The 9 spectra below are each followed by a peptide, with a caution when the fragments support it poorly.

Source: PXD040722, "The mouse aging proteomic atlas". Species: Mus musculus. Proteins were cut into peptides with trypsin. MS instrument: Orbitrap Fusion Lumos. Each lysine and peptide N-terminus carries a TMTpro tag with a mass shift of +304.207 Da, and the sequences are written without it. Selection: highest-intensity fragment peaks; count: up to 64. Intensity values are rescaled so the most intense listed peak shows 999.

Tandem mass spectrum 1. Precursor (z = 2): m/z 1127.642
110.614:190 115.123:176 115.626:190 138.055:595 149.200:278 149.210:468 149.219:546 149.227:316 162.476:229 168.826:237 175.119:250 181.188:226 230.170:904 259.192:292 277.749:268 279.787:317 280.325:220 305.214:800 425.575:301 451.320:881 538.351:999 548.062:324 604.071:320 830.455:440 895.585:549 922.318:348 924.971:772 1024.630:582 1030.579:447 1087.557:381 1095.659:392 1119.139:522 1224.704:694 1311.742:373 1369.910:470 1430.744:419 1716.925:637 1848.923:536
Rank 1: unassigned

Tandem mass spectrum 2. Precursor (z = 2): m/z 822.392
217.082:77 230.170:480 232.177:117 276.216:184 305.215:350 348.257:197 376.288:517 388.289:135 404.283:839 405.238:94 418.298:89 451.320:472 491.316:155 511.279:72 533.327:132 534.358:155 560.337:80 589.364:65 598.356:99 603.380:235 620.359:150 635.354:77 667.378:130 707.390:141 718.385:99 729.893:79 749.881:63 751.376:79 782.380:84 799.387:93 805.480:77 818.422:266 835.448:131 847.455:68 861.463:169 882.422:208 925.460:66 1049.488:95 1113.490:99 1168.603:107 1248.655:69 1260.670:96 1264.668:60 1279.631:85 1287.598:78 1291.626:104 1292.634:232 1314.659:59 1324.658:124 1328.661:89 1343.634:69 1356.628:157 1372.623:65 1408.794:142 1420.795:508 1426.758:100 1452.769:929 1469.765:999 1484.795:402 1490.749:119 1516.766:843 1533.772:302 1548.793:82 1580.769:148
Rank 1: unknown

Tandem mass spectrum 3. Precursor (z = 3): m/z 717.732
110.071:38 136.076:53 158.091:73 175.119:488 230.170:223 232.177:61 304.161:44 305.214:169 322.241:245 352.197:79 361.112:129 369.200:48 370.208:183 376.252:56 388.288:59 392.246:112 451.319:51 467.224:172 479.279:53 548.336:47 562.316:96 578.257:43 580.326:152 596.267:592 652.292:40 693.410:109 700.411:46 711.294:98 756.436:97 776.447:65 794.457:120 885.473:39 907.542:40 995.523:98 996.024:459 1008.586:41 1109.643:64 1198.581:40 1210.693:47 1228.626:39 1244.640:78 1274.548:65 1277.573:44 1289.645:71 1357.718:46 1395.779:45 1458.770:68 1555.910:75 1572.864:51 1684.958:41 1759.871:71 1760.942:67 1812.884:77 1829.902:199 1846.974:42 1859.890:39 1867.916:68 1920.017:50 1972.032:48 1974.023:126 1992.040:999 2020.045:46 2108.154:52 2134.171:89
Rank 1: unidentified

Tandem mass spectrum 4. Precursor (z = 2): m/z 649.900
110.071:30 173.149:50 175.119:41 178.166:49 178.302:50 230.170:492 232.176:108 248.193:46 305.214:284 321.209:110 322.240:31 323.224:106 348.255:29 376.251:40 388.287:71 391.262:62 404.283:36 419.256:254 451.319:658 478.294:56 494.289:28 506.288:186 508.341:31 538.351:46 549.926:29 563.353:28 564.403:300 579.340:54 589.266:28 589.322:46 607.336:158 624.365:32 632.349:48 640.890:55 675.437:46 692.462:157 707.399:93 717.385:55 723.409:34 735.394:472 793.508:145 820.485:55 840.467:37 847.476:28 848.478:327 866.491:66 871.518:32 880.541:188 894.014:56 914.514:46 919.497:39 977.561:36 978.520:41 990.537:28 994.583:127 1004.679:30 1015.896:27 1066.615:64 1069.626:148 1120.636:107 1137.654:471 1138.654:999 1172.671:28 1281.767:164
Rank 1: SGGTQLK
Conf.: 45%
Not ruled out: none in contention
Fragment matches: 451.319 = y(1), 735.394 = b(5), 848.478 = b(6), 564.403 = y(2), 305.214 = tag ion, 506.288 = b(3), 607.336 = b(4), 692.462 = y(3), 793.508 = y(4), 707.399 = a(5), 478.294 = a(3), 820.485 = a(6), 717.385 = b(5)-H2O, 640.890 = precursor-H2O++, 579.340 = a(4), 675.437 = y(3)-NH3, 589.322 = b(4)-H2O

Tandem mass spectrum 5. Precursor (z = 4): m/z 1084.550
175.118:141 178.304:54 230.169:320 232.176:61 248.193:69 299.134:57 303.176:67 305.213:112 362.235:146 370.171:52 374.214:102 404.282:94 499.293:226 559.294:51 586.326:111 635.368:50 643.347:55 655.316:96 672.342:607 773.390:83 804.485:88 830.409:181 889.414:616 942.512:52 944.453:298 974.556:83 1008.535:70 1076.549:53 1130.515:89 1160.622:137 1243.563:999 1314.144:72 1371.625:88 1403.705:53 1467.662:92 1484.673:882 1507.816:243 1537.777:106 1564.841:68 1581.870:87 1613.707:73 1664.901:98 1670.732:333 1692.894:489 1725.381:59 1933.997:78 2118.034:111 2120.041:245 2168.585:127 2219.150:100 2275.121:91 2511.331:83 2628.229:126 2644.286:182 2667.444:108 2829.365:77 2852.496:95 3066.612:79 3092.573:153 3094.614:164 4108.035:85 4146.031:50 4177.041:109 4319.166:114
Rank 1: none found

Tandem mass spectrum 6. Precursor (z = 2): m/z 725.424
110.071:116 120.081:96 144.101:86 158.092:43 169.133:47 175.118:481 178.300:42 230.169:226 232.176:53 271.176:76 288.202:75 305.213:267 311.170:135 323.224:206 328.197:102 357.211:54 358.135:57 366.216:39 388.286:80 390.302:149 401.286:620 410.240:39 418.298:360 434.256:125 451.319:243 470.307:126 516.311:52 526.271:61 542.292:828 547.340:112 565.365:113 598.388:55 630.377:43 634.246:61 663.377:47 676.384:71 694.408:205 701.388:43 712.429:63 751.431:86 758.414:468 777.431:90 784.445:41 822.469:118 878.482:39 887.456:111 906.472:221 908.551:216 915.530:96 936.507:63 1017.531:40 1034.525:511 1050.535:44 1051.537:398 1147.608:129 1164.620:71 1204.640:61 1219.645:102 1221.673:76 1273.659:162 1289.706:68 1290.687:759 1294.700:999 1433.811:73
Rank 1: not identified

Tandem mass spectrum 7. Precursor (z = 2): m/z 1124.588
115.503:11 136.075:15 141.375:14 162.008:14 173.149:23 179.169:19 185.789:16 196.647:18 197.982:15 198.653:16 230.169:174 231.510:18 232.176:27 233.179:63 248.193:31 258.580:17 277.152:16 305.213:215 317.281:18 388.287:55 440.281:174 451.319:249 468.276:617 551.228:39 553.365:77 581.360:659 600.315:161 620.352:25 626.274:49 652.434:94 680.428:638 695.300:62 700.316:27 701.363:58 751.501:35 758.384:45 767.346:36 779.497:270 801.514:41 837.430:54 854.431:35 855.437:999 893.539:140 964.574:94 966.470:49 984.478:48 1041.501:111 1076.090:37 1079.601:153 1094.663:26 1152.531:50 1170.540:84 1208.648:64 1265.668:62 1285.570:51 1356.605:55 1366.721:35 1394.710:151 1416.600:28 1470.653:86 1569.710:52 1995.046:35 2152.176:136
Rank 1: no peptide assigned

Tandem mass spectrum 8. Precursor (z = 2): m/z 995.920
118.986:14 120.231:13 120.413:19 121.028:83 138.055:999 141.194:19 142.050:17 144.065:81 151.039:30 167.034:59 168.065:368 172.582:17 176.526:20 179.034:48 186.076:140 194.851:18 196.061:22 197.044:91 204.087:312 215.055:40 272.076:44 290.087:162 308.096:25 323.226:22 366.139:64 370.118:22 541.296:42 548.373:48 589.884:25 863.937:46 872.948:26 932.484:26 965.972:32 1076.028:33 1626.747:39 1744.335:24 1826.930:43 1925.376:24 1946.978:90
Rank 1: no reliable match

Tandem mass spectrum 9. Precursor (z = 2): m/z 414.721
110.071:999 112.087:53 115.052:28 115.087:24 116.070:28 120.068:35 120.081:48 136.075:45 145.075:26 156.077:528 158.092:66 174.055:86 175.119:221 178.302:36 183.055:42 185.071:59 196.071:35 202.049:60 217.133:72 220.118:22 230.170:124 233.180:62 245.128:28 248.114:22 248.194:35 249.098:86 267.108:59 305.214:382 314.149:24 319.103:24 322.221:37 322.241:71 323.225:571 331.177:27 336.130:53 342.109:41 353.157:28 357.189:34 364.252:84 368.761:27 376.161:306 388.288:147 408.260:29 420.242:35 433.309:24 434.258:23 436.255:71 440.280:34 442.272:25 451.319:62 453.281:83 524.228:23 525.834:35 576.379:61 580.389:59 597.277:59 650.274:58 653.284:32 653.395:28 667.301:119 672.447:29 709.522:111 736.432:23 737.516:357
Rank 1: no reliable match